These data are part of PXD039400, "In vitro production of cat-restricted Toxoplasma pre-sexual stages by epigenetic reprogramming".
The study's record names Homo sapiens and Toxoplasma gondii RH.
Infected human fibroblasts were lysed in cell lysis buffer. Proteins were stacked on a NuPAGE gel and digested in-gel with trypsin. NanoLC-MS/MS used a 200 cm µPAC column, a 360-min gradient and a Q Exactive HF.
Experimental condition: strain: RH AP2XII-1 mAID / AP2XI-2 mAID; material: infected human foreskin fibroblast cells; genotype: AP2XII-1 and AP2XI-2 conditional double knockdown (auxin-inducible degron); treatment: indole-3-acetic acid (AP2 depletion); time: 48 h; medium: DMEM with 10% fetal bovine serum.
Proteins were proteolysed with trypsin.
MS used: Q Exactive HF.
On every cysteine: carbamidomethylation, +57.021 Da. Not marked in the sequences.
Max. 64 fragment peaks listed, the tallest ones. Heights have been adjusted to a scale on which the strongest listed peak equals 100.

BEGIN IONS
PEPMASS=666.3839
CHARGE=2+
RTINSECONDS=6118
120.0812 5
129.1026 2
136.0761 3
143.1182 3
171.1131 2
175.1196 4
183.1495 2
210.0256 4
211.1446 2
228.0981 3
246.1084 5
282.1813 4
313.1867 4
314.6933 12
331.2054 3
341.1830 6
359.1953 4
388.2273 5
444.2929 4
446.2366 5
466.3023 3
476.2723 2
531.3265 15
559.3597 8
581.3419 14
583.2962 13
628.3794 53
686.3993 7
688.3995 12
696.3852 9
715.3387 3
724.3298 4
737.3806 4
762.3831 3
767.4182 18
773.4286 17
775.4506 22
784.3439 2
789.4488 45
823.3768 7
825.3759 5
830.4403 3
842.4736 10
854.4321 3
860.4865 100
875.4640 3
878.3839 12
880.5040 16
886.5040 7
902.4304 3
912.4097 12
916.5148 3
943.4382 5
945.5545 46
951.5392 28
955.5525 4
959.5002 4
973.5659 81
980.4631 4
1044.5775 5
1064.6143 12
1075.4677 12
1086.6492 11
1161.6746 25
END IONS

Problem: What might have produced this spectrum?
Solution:
  SGTLLATEVVVSR: confident, 99%

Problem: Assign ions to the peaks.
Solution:
175.1196	y1
228.0981	b3-H2O
246.1084	b3
341.1830	b4-H2O
359.1953	b4
559.3597	y5
688.3995	y6
789.4488	y7
842.4736	y8-H2O
860.4865	y8
955.5525	y9-H2O
973.5659	y9
1086.6492	y10

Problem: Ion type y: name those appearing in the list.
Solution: y1, y5, y6, y7, y8, y9 and y10.

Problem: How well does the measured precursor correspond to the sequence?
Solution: Error +5.7 ppm vs. calculated m/z 666.3801.

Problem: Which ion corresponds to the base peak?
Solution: At m/z 860.4865: y8, corresponding to the last 8 residues (ATEVVVSR), charge 1+.